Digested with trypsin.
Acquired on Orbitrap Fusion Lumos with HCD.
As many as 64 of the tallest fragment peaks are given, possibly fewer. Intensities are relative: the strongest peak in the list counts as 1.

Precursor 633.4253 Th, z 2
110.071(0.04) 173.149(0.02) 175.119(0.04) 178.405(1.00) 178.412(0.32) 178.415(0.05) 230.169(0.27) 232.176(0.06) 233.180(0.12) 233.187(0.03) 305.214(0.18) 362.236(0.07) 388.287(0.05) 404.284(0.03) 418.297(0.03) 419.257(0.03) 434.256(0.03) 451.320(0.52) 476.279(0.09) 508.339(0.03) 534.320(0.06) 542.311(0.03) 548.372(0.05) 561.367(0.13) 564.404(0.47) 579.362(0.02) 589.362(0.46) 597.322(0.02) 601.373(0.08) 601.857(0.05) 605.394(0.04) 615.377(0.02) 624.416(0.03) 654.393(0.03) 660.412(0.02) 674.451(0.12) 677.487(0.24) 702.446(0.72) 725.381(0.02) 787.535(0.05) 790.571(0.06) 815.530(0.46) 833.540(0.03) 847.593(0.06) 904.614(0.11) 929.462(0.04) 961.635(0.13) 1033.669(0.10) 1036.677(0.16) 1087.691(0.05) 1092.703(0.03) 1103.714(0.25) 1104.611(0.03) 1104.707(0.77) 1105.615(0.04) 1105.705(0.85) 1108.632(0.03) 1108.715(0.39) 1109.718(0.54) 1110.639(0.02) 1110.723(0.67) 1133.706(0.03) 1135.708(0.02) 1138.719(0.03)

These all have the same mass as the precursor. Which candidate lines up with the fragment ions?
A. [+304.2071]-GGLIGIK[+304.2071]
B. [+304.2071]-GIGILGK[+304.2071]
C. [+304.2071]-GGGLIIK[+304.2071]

Answer: C

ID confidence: 99%
Fragment matches: 702.45 is b5 | 451.32 is y1 | 564.40 is y2 | 589.36 is b4 | 815.53 is b6 | 677.49 is y3 | 305.21 is whole tag | 561.37 is a4 | 674.45 is a5 | 904.61 is y6 | 476.28 is b3 | 362.24 is b1 | 790.57 is y4 | 847.59 is y5 | 787.54 is a6 | 419.26 is b2 | 624.42 is parent-H2O++